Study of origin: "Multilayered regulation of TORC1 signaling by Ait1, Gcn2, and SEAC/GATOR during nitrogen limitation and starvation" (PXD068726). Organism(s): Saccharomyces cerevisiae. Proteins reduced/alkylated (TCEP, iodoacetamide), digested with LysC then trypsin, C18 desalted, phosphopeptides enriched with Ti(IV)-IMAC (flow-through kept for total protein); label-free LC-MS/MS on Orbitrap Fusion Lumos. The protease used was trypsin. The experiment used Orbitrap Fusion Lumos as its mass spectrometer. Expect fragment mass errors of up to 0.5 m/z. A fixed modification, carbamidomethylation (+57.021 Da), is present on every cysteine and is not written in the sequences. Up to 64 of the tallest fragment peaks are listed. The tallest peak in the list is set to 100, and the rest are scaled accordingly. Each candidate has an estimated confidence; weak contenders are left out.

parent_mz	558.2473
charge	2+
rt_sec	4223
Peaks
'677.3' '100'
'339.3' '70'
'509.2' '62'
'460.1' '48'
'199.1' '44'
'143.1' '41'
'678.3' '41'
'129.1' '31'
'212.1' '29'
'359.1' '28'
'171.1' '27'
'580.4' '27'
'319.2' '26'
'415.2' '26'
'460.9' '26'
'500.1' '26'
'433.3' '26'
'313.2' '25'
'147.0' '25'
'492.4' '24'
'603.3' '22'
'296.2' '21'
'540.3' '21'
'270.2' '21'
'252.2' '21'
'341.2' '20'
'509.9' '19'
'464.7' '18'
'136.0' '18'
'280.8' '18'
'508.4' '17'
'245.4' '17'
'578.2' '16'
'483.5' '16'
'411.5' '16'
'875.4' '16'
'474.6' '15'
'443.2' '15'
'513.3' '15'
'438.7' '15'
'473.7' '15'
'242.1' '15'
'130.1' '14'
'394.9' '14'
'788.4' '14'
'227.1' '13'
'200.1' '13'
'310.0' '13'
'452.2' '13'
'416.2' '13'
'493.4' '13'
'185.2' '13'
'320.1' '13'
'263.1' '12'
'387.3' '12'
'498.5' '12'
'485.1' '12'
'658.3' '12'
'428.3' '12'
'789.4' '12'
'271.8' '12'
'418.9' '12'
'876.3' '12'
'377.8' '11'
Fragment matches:
ion	m/z
y1-H2O	129.1
b2	143.1
y1	147.0
b3-H3PO4	212.1
b3	310.0
y3	319.2
y6^2	339.3
b4-H3PO4	341.2
y4-H2O	415.2
y4	433.3
precursor-H3PO4^2	509.2
y5	580.4
y6	677.3
y6 isotope	678.3
y7-H2O	788.4
y8-H3PO4	875.4
Plausible peptides:
  AAS[+79.9663]EPFNTAK: 99%
Share of listed intensity explained: 40%
Protein match: Serine/threonine-protein kinase KIN82 (KIN82, P25341)
Position in protein: 267-276
Precursor neutral mass: 1114.480 Da
Residues whose order the peaks leave open: T8-A9